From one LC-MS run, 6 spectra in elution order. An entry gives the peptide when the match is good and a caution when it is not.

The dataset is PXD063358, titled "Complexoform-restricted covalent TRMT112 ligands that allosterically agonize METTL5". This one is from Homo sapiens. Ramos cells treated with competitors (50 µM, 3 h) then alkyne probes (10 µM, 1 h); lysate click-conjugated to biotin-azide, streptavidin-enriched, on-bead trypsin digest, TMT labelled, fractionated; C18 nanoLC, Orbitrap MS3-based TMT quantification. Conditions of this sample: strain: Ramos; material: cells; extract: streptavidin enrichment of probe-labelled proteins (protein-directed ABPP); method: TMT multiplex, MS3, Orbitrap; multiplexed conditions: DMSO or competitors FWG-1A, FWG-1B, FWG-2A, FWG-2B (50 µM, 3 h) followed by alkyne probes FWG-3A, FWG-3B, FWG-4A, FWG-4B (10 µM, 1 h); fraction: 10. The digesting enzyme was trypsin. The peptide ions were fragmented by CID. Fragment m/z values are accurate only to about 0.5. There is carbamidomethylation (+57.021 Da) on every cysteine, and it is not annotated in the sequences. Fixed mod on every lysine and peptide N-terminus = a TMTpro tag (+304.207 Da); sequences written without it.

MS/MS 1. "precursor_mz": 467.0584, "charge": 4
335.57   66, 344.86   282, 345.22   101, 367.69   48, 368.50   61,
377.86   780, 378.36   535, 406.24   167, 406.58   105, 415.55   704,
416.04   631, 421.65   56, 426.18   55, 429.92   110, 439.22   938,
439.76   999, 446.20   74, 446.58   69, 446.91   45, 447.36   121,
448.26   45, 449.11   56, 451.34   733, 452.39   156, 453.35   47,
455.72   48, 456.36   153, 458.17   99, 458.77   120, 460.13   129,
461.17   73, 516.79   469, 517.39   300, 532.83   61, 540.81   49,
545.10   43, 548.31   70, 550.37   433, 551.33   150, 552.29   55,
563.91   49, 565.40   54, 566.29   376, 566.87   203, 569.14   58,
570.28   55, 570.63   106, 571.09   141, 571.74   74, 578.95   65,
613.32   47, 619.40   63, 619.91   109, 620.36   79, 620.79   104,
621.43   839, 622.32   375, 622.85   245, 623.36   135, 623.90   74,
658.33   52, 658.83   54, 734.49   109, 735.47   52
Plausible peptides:
#1 KTGHVIAVK: strong
Modifications: only the fixed ones; Calculated mass: 1864.2080 Da; Organism: Homo sapiens; Measured neutral mass: 1864.204 Da; Residues the ladder does not order: K1-H4
Fragment ions: 451.34 is y1 | 452.39 is y1 13C | 516.79 is b4(2+) | 550.37 is y2 | 551.33 is y2 13C | 566.29 is b5(2+) | 621.43 is y3 | 622.32 is y3 13C | 622.85 is b6(2+) | 734.49 is y4 | 735.47 is y4 13C

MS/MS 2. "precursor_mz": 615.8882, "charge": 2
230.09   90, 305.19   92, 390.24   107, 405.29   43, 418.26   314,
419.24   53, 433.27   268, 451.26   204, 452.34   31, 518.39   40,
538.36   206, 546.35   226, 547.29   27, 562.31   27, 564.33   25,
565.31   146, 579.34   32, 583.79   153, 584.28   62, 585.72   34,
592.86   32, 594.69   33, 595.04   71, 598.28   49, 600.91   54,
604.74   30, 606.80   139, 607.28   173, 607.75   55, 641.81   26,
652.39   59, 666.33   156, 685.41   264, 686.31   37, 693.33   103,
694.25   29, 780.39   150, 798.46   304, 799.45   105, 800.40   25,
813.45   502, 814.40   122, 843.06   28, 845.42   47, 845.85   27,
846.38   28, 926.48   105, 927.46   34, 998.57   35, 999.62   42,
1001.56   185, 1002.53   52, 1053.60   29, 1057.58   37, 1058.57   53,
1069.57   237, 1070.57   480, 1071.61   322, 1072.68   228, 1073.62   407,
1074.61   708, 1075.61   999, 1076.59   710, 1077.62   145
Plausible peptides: unknown
Measured neutral mass: 1229.762 Da

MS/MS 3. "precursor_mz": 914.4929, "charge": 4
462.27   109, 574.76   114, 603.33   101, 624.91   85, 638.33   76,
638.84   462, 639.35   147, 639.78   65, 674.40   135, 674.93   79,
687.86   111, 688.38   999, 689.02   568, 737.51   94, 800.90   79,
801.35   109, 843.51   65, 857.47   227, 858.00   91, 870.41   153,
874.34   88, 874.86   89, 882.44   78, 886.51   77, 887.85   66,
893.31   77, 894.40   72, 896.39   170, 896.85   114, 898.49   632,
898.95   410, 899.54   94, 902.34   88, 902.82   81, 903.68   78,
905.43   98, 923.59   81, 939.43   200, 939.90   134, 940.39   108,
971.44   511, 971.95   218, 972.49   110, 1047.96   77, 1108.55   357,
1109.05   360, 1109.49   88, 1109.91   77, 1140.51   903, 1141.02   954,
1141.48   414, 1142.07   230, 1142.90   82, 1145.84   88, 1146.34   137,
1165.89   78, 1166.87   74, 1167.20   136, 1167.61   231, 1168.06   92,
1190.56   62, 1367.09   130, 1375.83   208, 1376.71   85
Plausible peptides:
#1 KWPQGAVPQLPPSAPATSEM[Oxidation]TTTPERPR: strong
Modifications: oxidation on M20; Calculated mass: 3653.9485 Da; Organism: Homo sapiens; Measured neutral mass: 3653.942 Da; Residues the ladder does not order: P3-Q4, P8-Q9, S13-R28
Fragment ions: 462.27 is b2(2+) | 574.76 is b4(2+) | 603.33 is b5(2+) | 638.84 is b6(2+) | 688.38 is b7(2+) | 737.51 is b1 | 800.90 is b9(2+) | 857.47 is b10(2+) | 874.86 is y16(2+) | 923.59 is b2 | 939.43 is y8-18 | 971.44 is y18(2+) | 1108.55 is b16-18(2+) | 1141.02 is y21(2+) | 1190.56 is y22(2+) | 1367.09 is y26(2+) | 1375.83 is b7 | 1376.71 is b7 13C

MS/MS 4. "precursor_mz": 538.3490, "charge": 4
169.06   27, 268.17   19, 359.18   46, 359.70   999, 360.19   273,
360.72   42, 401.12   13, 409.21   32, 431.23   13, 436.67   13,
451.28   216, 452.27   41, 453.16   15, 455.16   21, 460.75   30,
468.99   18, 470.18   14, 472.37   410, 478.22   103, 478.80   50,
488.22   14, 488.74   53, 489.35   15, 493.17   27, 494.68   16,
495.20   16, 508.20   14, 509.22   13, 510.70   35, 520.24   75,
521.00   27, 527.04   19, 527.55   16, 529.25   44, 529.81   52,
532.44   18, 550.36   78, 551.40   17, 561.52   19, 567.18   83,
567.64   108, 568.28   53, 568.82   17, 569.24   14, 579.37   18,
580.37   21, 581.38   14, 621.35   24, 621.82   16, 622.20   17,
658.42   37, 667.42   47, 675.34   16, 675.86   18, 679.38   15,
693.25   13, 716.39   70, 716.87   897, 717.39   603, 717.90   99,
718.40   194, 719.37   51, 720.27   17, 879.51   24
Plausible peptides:
#1 IGLKDPTVPAVK: strong
Modifications: only the fixed ones; Calculated mass: 2149.3656 Da; Organism: Homo sapiens; Measured neutral mass: 2149.367 Da; Residues the ladder does not order: I1-T7
Fragment ions: 359.70 is y4(2+) | 409.21 is y5(2+) | 451.28 is y1 | 452.27 is y1 13C | 550.36 is y2 | 551.40 is y2 13C | 621.35 is y3 | 658.42 is b7-18(2+) | 667.42 is b7(2+) | 716.87 is b8(2+)

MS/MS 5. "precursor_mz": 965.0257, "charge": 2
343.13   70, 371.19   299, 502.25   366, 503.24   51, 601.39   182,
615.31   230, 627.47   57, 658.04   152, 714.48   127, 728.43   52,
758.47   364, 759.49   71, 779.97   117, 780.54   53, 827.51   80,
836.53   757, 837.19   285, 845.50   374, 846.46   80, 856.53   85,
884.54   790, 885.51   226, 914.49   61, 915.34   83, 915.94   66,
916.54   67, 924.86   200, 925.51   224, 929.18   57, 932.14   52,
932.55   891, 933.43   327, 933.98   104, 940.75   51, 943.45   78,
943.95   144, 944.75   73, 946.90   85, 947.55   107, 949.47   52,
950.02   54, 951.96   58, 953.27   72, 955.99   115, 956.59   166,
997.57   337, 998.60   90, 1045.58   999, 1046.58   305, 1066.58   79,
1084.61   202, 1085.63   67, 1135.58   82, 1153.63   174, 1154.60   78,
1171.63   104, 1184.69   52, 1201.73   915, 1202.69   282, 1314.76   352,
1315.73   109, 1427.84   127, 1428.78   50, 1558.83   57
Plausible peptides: no peptide assigned
Measured neutral mass: 1928.037 Da

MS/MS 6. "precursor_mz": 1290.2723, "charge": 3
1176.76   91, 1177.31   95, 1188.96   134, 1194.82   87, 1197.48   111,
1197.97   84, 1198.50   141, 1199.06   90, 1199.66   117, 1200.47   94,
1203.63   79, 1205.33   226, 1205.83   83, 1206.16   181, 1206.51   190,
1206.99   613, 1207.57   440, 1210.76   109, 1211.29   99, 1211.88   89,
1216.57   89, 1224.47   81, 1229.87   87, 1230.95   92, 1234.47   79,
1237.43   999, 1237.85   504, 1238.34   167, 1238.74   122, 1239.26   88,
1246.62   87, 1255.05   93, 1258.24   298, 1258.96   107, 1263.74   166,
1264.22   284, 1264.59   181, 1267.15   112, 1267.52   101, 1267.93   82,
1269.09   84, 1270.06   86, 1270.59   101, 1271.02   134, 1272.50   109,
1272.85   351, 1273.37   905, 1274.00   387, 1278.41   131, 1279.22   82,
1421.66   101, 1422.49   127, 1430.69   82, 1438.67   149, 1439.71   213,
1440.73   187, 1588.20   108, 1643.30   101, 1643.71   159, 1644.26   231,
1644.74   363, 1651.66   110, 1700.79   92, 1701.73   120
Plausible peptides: unknown
Measured neutral mass: 3867.795 Da